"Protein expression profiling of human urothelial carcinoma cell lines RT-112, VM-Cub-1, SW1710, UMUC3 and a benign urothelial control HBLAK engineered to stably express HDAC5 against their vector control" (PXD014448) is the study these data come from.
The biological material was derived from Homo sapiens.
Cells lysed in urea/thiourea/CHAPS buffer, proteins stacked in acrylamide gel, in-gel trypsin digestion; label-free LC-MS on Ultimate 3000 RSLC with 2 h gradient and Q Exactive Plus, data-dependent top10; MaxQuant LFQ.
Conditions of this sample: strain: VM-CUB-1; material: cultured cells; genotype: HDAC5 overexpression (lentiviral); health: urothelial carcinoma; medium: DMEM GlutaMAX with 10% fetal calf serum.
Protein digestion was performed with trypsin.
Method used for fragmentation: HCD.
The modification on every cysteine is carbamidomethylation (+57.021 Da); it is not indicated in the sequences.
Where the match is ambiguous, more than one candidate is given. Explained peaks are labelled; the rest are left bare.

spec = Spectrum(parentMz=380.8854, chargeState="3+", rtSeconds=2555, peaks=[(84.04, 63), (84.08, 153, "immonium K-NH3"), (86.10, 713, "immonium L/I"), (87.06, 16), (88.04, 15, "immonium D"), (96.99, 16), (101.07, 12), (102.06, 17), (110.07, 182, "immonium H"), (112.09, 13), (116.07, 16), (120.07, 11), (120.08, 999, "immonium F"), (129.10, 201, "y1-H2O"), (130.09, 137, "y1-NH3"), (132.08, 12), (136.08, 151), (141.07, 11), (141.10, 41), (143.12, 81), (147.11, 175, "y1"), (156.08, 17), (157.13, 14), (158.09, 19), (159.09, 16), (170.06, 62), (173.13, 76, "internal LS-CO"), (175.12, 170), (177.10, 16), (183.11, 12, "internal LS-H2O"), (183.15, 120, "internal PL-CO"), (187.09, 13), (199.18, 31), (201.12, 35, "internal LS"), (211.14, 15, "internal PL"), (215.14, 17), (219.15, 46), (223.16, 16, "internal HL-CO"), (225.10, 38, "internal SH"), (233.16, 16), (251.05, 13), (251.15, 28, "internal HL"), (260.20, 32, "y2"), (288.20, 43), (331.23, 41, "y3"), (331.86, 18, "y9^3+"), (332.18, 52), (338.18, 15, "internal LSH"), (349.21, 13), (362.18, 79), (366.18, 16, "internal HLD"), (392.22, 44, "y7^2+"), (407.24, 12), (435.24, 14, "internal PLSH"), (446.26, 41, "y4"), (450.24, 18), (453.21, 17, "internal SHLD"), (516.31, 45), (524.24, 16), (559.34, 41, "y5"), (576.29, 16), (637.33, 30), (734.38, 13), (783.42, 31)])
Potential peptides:
#1 FPLSHLDALK (99%)
Modified residues: none; Formula: C54H85N13O14; Intensity explained: 71%; Cleavages seen: 7 of 9; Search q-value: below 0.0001; Protein match: Ribosomal oxygenase 2 (RIOX2, Q8IUF8); Protein positions: 419-428; Protein's organism: Homo sapiens